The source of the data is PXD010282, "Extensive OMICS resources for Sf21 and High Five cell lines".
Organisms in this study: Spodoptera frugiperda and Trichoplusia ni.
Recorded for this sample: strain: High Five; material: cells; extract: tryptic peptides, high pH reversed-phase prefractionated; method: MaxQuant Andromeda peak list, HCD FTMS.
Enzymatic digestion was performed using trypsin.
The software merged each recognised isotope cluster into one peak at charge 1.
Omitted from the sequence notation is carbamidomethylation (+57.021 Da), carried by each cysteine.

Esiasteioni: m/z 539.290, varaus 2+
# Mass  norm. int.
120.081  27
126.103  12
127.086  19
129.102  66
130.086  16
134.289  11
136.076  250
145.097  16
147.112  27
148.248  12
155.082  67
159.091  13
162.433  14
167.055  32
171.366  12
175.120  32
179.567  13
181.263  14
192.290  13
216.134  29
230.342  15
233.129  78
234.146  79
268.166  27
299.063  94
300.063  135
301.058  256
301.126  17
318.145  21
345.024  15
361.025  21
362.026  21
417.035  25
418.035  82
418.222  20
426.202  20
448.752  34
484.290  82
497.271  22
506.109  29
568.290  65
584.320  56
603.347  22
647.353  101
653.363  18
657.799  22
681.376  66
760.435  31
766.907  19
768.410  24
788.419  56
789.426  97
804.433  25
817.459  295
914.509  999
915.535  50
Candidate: YPGLYHLSK
Confidence: confident, 99%
Close rivals: none found
PTMs: none
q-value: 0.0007
Assigned peaks:
internal PG-CO	127.086
y(1)-H2O	129.102
y(1)-NH3	130.086
immonium Y	136.076
y(1)	147.112
internal PG	155.082
y(2)-H2O	216.134
a(2)	233.129
y(2)	234.146
internal PGL	268.166
b(3)	318.145
y(8)-H2O++	448.752
y(4)	484.290
internal PGLYH	568.290
y(5)	647.353
internal PGLYHL	681.376
y(6)	760.435
y(7)	817.459
y(8)	914.509